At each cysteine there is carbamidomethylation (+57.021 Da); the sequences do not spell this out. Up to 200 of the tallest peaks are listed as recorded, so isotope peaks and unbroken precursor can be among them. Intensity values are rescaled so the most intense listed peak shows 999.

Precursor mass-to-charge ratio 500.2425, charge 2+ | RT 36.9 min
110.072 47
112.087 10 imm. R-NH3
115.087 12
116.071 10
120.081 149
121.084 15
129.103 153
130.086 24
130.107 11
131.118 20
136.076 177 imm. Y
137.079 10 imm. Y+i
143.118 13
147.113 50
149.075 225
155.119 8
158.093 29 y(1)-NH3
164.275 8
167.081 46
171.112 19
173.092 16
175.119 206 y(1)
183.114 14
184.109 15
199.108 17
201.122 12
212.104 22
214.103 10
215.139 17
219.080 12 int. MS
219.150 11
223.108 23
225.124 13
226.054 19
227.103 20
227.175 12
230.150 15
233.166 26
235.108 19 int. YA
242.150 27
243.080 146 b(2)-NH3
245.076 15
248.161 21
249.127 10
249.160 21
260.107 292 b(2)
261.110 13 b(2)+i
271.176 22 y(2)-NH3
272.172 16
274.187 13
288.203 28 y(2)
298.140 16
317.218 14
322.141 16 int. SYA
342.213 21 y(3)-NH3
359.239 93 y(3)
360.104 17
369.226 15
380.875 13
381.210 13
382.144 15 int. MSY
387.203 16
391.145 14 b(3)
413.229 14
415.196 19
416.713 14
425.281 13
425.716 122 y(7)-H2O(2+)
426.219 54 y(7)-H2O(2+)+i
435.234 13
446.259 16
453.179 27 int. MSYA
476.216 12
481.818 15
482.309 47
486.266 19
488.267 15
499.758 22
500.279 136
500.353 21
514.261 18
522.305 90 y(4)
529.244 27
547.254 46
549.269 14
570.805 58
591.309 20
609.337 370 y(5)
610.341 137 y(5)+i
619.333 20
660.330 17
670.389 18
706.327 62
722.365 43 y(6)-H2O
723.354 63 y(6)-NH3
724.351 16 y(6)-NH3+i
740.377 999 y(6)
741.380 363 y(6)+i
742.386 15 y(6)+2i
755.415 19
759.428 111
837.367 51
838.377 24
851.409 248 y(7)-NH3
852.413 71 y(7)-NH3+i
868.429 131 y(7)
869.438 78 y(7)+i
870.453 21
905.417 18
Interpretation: MQMSYAIR [firm, 99%]
Mods: none
Molecular formula: C42H70N12O12S2
Mass error: +2.7 ppm
Matched intensity: 64%
Bonds covered: 7 of 7
From protein: Beta-1,4-glucuronyltransferase 1 (B4GAT1, O43505)
Protein positions: 1-8
Observed mass: 998.470 Da
Order not fixed by the main ion series: none

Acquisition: Material from Homo sapiens was analysed. Enzymatic digestion was performed using trypsin. The fragments were produced by HCD.